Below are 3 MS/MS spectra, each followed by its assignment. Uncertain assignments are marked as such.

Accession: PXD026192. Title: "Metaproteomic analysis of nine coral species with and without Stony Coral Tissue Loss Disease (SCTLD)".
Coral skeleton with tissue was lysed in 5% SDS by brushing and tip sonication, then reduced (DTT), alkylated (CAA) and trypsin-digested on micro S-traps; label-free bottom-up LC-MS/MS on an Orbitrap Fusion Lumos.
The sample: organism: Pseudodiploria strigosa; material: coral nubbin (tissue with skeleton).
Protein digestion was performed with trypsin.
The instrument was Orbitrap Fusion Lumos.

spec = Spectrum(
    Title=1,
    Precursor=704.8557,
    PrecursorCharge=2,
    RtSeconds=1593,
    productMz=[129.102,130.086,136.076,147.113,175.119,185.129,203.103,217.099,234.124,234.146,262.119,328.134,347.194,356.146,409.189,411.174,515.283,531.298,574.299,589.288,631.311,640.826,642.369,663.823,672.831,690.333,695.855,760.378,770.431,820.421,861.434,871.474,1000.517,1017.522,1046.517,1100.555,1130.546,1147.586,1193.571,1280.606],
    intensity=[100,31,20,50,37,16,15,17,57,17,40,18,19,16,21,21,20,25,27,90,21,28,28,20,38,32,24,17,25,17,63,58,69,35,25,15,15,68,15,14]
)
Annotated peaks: y1 at 147.113; y2 at 234.146; y5 at 589.288; y6 at 690.333; y10 at 1193.571; y11 at 1280.606; b7 at 820.421; b9 at 1046.517; y1-H2O at 129.102; y1-NH3 at 130.086; parent-H2O++ at 695.855; internal-PEE at 356.146
Putative peptide: KSFDQLTPEESK
P(correct): 99%
Intensity explained: 34% | Measured neutral mass: 1407.697 Da

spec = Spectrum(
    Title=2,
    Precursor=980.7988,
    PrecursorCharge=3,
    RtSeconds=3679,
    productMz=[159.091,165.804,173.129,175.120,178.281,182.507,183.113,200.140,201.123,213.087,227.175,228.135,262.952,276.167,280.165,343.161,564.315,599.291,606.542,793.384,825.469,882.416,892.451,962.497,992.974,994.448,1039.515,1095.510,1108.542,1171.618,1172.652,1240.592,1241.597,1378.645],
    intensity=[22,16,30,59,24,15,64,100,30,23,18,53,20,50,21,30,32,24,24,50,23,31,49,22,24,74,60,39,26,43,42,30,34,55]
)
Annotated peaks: y1 at 175.120; y4 at 564.315; y6 at 793.384; y7 at 892.451; y8 at 1039.515; y10 at 1240.592; b2 at 228.135; y9-H2O at 1108.542; a2 at 200.140; internal-IS-CO at 173.129; internal-IS-H2O at 183.113; internal-IS at 201.123; internal-PD at 213.087; internal-NDI at 343.161; y10 isotope at 1241.597
Putative peptide: QVHPDTGISSKAMSIM(ox)NSFVNDIFER isolated at M+1
P(correct): 50%
Other candidates: QVHPDTGISSKAM(ox)SIMNSFVNDIFER isolated at M+1, 25%; QVHPDTGISSKAM(ox)SIMN(deam)SFVNDIFER, 10%
Measured neutral mass: 2939.375 Da (M+1 peak)

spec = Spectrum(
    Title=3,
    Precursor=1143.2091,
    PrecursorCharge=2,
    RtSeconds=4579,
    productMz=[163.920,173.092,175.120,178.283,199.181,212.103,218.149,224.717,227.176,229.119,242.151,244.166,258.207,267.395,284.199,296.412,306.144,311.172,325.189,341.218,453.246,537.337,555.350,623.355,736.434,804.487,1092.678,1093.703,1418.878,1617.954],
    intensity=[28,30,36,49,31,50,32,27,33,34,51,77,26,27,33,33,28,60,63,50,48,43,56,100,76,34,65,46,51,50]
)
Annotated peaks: y2 at 244.166; y10 at 1092.678; y14 at 1418.878; b2 at 227.176; b3 at 284.199; b4 at 341.218; b6 at 555.350; b6-H2O at 537.337; a2 at 199.181; internal-LPN at 325.189; internal-PNIQ at 453.246; internal-PNIQAV at 623.355
Putative peptide: LLGGITIAQGGVLPNIQAVLLPK
P(correct): 90%
Intensity explained: 47% | Measured neutral mass: 2284.404 Da